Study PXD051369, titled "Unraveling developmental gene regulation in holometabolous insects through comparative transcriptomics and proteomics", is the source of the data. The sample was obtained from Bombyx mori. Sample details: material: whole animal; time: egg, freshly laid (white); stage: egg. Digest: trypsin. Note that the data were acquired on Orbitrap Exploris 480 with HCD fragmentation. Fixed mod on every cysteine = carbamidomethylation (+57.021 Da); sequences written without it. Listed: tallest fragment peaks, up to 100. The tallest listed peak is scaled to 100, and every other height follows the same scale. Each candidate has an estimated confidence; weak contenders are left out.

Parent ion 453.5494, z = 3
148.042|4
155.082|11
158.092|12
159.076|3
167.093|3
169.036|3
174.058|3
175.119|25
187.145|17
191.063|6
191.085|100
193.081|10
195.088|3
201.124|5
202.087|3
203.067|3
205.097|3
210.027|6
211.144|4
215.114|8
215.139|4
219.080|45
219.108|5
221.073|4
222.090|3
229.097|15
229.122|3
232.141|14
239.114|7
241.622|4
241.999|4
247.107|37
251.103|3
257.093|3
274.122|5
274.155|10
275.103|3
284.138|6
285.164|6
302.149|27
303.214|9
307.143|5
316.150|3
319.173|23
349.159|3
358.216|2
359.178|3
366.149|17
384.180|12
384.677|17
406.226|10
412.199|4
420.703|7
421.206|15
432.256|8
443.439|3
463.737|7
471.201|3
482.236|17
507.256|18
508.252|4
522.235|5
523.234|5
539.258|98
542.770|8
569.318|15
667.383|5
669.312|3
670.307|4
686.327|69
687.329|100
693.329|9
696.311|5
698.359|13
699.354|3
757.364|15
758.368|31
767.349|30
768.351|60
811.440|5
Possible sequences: {"[Gln->pyro-Glu]-QYASDLEHEKR": 0.99}
Mods: cyclisation to pyroglutamate on the N-terminus
Calculated monoisotopic mass: 1357.6262 Da
Precursor mass error: +0.1 ppm
Cleavages seen: 9 of 10
Neutral mass: 1357.626 Da
Peak identities: {"175.12": "y1 +R", "303.21": "y2 +K", "432.26": "y3 +E", "569.32": "y4 +H", "285.16": "y4(2+)", "698.36": "y5 +E", "811.44": "y6 +L", "406.23": "y6(2+)", "463.74": "y7(2+) +D", "507.26": "y8(2+) +S", "542.77": "y9(2+) +A", "275.10": "b2 +[Gln->pyro-Glu]-QY", "158.09": "y1-NH3", "257.09": "b2-H2O", "247.11": "a2"}
Probable co-eluting peptide: M[Oxidation]AFGYSGR, charge 2, m/z 452.70; its peaks: b2 219.08, y2 232.14, y3 319.17, b3 366.15, y4 482.24, y5 539.26, y6 686.33, y7 757.36